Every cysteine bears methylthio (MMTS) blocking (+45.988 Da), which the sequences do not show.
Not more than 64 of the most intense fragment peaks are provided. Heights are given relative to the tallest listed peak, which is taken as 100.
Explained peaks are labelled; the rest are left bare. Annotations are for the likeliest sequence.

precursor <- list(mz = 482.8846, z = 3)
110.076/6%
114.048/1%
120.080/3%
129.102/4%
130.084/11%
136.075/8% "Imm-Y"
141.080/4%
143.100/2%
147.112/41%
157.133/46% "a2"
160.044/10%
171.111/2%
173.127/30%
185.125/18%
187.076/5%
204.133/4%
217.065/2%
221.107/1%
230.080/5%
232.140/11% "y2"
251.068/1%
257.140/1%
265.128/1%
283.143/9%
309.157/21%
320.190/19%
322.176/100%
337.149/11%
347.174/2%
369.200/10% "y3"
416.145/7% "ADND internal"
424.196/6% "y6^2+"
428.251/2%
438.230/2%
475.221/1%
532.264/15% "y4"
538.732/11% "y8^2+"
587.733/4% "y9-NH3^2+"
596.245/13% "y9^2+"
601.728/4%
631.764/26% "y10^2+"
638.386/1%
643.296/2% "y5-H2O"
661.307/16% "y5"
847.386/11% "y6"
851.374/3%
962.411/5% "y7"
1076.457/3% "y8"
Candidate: ALADNDWEYHGR (99%)
Modified residues: none
Elemental formula: C63H87N19O21
Theoretical neutral mass: 1445.6324 Da
Matched intensity: 37%
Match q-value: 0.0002
Organism: Heligmosomoides polygyrus
Observed mass: 1445.632 Da
Order taken from the database: A1-L2, G11-R12

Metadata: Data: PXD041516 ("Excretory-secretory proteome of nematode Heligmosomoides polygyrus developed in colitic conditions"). Derived from Heligmosomoides polygyrus bakeri. Conditions of this sample: material: excretory-secretory products; time: L4 stage (6 days post infection). Digested with trypsin. The experiment used LTQ Orbitrap Elite as its mass spectrometer.